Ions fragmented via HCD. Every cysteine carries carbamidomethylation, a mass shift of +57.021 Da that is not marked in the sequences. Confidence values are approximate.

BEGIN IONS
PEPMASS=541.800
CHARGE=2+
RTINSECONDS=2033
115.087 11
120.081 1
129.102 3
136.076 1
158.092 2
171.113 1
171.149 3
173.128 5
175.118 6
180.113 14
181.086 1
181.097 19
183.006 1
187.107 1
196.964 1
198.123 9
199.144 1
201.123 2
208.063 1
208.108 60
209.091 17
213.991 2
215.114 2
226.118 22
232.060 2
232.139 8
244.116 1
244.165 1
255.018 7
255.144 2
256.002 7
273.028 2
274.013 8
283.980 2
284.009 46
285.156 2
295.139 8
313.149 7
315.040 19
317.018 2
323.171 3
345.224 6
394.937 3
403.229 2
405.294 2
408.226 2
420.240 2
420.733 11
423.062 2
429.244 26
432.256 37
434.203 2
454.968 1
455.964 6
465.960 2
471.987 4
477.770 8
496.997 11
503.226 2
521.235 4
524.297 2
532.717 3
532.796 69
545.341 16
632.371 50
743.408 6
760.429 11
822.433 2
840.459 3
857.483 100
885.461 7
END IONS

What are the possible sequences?
QPPQSLSLGR
Chance of being right: 99%

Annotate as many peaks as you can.
- y1-NH3, 158.092
- internal LG, 171.113
- internal SL-CO, 173.128
- y1, 175.118
- a2, 198.123
- internal SL, 201.123
- b2-H2O, 208.108
- b2-NH3, 209.091
- y2-NH3, 215.114
- b2, 226.118
- y2, 232.139
- internal PQS-H2O, 295.139
- internal PQS, 313.149
- b3, 323.171
- y3, 345.224
- y8-H2O^2+, 420.240
- y8-NH3^2+, 420.733
- y8^2+, 429.244
- y4, 432.256
- b4-NH3, 434.203
- y9^2+, 477.770
- b5-NH3, 521.235
- prec-H2O^2+, 532.796
- y5, 545.341
- y6, 632.371
- y7-NH3, 743.408
- y7, 760.429
- y8-NH3, 840.459
- y8, 857.483

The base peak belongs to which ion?
The ion observed at m/z 857.483 is y8. It represents the last 8 residues (PQSLSLGR), charge 1+.

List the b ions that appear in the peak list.
b2 and b3.